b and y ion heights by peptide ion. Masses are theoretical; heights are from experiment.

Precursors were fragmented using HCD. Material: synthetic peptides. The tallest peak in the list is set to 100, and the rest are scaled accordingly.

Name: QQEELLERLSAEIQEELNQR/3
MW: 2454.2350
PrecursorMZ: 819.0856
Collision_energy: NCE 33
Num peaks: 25
175.119 23 y1
257.124 24 b2
303.178 11 y2
386.167 4 b3
417.220 30 y3
458.728 7 y7++
515.270 6 y8++
530.305 42 y4
659.347 58 y5
713.862 5 b12++
770.404 17 b13++
788.390 97 y6
793.418 31 y13++
857.940 32 y14++
914.482 64 y15++
916.448 100 y7
971.024 48 y16++
1029.532 34 y8
1035.545 46 y17++
1100.066 97 y18++
1158.575 15 y9
1164.095 8 y19++
1229.612 14 y10
1316.644 12 y11
1426.717 6 b12

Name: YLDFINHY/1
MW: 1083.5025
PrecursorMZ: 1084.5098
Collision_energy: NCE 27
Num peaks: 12
277.155 7 b2
319.140 77 y2
392.182 32 b3
433.183 100 y3
539.250 31 b4
546.267 24 y4
652.334 15 b5
693.336 44 y5
766.377 18 b6
808.362 24 y6
903.436 79 b7
921.446 23 y7

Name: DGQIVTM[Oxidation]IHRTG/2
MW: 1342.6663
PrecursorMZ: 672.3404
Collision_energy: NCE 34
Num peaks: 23
173.056 19 b2
177.087 1 y2
301.114 100 b3
333.188 27 y3
365.687 1 y6++
414.198 27 b4
416.211 6 y7++
465.745 6 y8++
470.247 28 y4
513.267 6 b5
522.287 6 y9++
583.331 17 y5
586.316 1 y10++
614.314 2 b6
614.827 4 y11++
634.824 1 b11++
730.366 10 y6
761.350 2 b7
831.414 41 y7
874.434 1 b8
930.483 36 y8
1011.493 1 b9
1043.567 10 y9

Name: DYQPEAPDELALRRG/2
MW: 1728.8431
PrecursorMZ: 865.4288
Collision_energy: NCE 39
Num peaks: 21
232.140 19 y2
279.098 48 b2
388.242 8 y3
407.156 24 b3
407.748 70 y7++
501.326 5 y4
504.209 3 b4
513.788 41 y9++
549.307 77 y10++
572.363 9 y5
613.828 5 y11++
662.354 100 y12++
685.447 17 y6
726.384 3 y13++
807.915 50 y14++
814.489 50 y7
929.516 4 y8
1026.569 26 y9
1097.606 14 y10
1226.649 4 y11
1323.702 28 y12

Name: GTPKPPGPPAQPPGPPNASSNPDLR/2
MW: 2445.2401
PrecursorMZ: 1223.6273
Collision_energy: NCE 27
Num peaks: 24
175.119 2 y1
288.203 24 y2
384.224 2 b4
481.277 3 b5
500.283 4 y4
614.326 2 y5
635.351 3 b7
859.427 2 y8
900.494 2 b10
906.455 3 y18++
934.966 2 y19++
1028.552 15 b11
1032.019 100 y21++
1096.066 1 y22++
1136.572 2 b24++
1144.593 20 y23++
1167.575 2 y11
1279.679 1 b14
1321.650 1 y13
1418.702 17 y14
1546.761 1 y15
1811.903 3 y18
1868.925 1 y19
1965.978 3 y20

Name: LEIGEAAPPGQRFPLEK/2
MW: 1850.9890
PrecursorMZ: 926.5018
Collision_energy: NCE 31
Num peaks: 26
147.113 4 y1
243.134 35 b2
276.155 5 y2
356.218 6 b3
413.239 5 b4
486.292 8 y4
536.301 5 y9++
542.282 5 b5
584.827 31 y10++
613.319 6 b6
620.346 5 y11++
633.361 2 y5
655.864 4 y12++
684.356 11 b7
720.386 2 y13++
748.896 4 y14++
789.462 3 y6
805.438 7 y15++
974.542 4 y8
1071.595 13 y9
1168.647 100 y10
1239.684 20 y11
1310.722 13 y12
1366.711 2 b13
1439.764 3 y13
1496.786 6 y14

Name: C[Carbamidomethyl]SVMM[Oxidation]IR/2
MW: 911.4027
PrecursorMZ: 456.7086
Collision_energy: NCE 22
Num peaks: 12
175.119 13 y1
248.070 43 b2
283.643 4 y4++
288.203 11 y2
333.177 5 y5++
347.138 22 b3
435.238 27 y3
478.179 4 b4
566.279 100 y4
625.214 1 b5
665.347 88 y5
752.379 34 y6

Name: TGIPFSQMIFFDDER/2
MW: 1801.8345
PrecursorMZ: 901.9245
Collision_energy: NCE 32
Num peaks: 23
159.076 9 b2
175.119 14 y1
272.160 9 b3
304.162 65 y2
369.213 3 b4
419.188 25 y3
516.282 3 b5
534.215 15 y4
603.314 1 b6
681.284 34 y5
717.822 1 y11++
766.348 68 y12++
822.890 3 y13++
828.352 100 y6
851.401 5 y14++
862.413 3 b8
941.436 65 y7
975.497 1 b9
1072.477 59 y8
1200.535 26 y9
1287.567 78 y10
1434.636 21 y11
1531.689 45 y12

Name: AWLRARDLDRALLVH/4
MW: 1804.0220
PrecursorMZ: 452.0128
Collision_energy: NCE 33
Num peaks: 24
156.077 100 y1
255.145 8 y2
258.124 8 b2
354.729 10 y6++
368.229 4 y3
377.727 4 b6++
418.567 11 b10+++
435.241 13 b7++
442.246 4 b11+++
468.785 4 y8++
479.941 20 b12+++
481.313 2 y4
491.783 2 b8++
516.642 5 y13+++
517.635 54 b13+++
526.298 2 y9++
549.296 18 b9++
550.658 49 b14+++
578.669 2 y14+++
639.867 2 y11++
717.918 1 y12++
719.407 5 b12++
754.447 2 b6
775.949 17 b13++

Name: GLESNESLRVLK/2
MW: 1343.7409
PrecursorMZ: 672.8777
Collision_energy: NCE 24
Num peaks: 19
147.113 59 y1
171.113 15 b2
260.197 27 y2
300.155 10 b3
359.265 9 y3
493.749 13 b9++
515.366 10 y4
523.304 67 y9++
543.283 33 b10++
587.825 100 y10++
599.825 12 b11++
644.367 28 y11++
715.482 40 y6
844.525 38 y7
958.568 40 y8
1045.600 43 y9
1085.559 36 b10
1174.643 11 y10
1198.643 46 b11

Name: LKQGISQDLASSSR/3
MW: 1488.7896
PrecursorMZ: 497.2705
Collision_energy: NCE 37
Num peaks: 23
175.119 12 y1
218.611 1 y4++
242.186 8 b2
262.151 5 y2
270.679 1 b5++
314.195 1 b6++
349.183 14 y3
368.185 2 y7++
370.245 6 b3
427.266 6 b4
435.738 3 b8++
436.215 67 y4
507.252 100 y5
540.350 6 b5
620.336 23 y6
627.382 2 b6
688.860 1 y13++
735.363 20 y7
755.441 2 b7
863.422 2 y8
870.468 14 b8
950.454 4 y9
1120.559 1 y11

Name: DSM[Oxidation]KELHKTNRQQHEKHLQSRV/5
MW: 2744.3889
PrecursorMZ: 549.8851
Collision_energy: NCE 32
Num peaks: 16
118.086 22 y1
203.066 29 b2
361.219 16 y3
370.214 70 y6++
429.195 14 b7++
434.262 34 y7++
489.278 72 y4
493.242 13 b8++
553.964 18 y13+++
567.312 22 y9++
587.647 80 y14+++
602.362 65 y5
607.239 22 b5
630.345 100 y15+++
631.342 16 y10++
676.032 16 y16+++

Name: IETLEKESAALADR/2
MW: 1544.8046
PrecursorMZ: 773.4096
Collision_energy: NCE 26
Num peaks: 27
175.119 26 y1
243.134 26 b2
290.146 3 y2
344.182 33 b3
361.183 11 y3
457.266 8 b4
474.267 6 y4
480.759 5 y9++
545.304 15 y5
586.308 16 b5
601.822 15 y11++
616.341 14 y6
652.346 100 y12++
703.373 37 y7
714.403 3 b6
716.868 27 y13++
832.416 64 y8
843.446 16 b7
930.478 6 b8
960.511 66 y9
1001.515 3 b9
1072.552 7 b10
1089.553 41 y10
1185.636 8 b11
1202.638 11 y11
1303.685 13 y12
1371.700 10 b13

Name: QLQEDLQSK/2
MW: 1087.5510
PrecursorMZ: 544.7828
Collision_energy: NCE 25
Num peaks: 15
147.113 9 y1
234.145 47 y2
242.150 33 b2
362.203 27 y3
370.208 6 b3
424.211 35 y7++
475.287 35 y4
480.753 6 y8++
590.314 56 y5
614.278 4 b5
719.357 100 y6
847.416 90 y7
855.421 1 b7
942.453 1 b8
960.500 10 y8